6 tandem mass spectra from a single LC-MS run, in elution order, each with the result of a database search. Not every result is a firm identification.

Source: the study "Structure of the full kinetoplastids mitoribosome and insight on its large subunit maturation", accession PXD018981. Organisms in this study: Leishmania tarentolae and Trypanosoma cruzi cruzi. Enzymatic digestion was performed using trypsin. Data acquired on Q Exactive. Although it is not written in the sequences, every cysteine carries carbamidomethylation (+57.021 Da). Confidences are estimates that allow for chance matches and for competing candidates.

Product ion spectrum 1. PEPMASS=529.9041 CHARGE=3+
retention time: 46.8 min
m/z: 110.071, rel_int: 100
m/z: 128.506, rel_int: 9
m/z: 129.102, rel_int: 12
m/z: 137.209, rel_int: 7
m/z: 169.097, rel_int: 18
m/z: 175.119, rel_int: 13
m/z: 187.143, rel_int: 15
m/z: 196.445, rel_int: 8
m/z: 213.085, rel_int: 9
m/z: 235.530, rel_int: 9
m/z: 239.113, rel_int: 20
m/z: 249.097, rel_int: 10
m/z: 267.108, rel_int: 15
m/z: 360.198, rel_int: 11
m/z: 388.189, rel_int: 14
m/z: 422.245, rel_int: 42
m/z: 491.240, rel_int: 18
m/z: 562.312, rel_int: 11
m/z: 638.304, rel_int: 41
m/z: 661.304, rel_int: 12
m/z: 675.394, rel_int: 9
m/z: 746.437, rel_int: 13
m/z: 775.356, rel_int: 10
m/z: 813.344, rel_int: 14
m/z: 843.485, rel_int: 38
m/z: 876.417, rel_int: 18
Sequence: HEASESATHFMGQR - 0.99
Modified residues: none
Annotated peaks:
110.07: immonium H
175.12: y1
239.11: a2
249.10: b2-H2O
267.11: b2
360.20: y3
388.19: y6++
491.24: y4
638.30: y5
661.30: y12++
775.36: y6
813.34: b8
876.42: y7

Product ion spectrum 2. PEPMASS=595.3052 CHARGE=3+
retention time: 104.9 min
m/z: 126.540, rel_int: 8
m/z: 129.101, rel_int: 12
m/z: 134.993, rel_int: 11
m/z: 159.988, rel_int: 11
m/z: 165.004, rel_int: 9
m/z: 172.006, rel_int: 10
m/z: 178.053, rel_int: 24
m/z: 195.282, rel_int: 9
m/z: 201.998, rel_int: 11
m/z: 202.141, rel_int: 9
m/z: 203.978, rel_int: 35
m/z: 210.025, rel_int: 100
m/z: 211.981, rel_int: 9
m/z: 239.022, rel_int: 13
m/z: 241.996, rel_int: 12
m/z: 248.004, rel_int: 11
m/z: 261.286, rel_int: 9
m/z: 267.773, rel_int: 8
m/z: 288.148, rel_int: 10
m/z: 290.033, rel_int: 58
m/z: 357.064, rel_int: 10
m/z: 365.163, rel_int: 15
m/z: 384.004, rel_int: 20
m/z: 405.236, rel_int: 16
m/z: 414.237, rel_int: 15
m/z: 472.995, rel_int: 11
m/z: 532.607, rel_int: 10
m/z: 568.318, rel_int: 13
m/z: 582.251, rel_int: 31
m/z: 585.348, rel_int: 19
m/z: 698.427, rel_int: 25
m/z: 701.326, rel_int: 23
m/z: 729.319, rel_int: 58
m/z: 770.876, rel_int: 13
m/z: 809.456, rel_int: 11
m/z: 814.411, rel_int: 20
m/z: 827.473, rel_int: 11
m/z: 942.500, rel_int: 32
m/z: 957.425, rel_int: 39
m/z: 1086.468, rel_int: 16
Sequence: MRYMFIDELQRGPK - 0.99
Modified residues: none
Annotated peaks:
129.10: y1-H2O
288.15: b2
365.16: b5++
405.24: y7-H2O++
414.24: y7++
568.32: y5-NH3
582.25: b4
585.35: y5
698.43: y6
701.33: a5
729.32: b5
770.88: b12++
809.46: y7-H2O
827.47: y7
942.50: y8
957.43: b7
1086.47: b8

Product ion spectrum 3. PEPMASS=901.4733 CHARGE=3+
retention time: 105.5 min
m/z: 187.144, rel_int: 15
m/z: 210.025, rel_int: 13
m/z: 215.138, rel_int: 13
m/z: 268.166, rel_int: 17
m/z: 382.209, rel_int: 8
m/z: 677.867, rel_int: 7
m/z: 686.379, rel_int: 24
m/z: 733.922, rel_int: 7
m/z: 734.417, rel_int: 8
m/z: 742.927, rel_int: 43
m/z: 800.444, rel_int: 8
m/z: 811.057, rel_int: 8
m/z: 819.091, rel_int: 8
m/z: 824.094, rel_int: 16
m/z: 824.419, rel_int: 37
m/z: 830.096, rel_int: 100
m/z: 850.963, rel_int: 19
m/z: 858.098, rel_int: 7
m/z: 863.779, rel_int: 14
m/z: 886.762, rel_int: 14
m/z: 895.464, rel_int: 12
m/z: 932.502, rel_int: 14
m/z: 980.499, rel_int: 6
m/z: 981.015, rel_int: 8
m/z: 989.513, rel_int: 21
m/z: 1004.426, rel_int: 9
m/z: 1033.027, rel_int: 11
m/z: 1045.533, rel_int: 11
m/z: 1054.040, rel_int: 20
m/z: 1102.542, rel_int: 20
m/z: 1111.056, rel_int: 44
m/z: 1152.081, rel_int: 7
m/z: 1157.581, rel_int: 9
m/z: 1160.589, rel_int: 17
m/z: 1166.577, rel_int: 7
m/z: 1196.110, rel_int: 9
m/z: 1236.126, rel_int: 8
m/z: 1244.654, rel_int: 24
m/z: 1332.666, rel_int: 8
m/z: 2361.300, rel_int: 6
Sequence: LTPAVNENYTDIPVSNMRATIARR - 0.90
Modified residues: none
Annotated peaks:
187.14: a2
215.14: b2
268.17: int(PAV)
382.21: int(PAVN)
677.87: y12-NH3++
686.38: y12++
733.92: y13-H2O++
734.42: y13-NH3++
742.93: y13++
800.44: y14++
830.10: y22+++
850.96: y15++
863.78: y23+++
895.46: parent-H2O+++
932.50: y16++
980.50: y17-H2O++
981.02: y17-NH3++
989.51: y17++
1045.53: y18-NH3++
1054.04: y18++
1102.54: y19-NH3++
1111.06: y19++
1152.08: y20-NH3++
1160.59: y20++
1196.11: y21++
1236.13: y22-NH3++
1244.65: y22++

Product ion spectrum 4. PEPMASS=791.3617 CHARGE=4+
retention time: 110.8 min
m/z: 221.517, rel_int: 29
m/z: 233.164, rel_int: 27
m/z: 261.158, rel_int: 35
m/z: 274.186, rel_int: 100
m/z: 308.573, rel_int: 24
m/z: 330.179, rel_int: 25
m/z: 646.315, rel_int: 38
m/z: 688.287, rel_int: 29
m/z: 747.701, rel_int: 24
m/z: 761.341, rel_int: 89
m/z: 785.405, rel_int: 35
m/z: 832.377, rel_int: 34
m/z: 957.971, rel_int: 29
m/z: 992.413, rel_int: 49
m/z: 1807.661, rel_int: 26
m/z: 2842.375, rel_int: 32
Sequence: LFDEKMADKDVHQWAVEQCADGEADVR - 0.60 / other - 0.40
Annotated peaks:
233.16: a2
261.16: b2
274.19: y2
646.32: y6
761.34: y7
832.38: y8
992.41: y9

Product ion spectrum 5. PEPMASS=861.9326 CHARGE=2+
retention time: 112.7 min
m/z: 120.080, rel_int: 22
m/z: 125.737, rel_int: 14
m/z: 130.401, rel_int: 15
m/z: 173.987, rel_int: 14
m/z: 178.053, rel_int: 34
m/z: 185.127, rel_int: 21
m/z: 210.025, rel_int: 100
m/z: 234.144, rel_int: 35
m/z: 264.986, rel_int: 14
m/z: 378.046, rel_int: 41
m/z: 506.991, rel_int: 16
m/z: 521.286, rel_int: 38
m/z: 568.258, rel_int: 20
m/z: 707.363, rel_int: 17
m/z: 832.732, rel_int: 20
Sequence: LAAQHWYTEELFSK - 0.90
Modified residues: none
Annotated peaks:
120.08: immonium F
185.13: b2
234.14: y2
521.29: b5
707.36: b6

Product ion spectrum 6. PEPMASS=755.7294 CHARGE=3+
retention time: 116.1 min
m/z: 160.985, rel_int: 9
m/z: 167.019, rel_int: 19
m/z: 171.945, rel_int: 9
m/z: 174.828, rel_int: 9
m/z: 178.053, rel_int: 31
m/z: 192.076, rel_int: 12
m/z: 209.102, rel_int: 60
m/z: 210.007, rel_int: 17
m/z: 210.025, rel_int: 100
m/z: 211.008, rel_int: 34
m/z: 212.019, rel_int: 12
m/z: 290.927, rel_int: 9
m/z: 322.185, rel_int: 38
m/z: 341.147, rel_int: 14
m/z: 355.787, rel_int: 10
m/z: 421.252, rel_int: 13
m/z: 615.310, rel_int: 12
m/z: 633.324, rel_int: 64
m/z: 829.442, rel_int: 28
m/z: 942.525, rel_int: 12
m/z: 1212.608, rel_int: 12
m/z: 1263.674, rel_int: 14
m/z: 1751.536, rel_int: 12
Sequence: AHLVPDQVYYHIPVPPEYK - 0.90
Modified residues: none
Annotated peaks:
209.10: b2
322.19: b3
341.15: int(PDQ)
421.25: b4
615.31: y5-H2O
829.44: y7
942.53: y8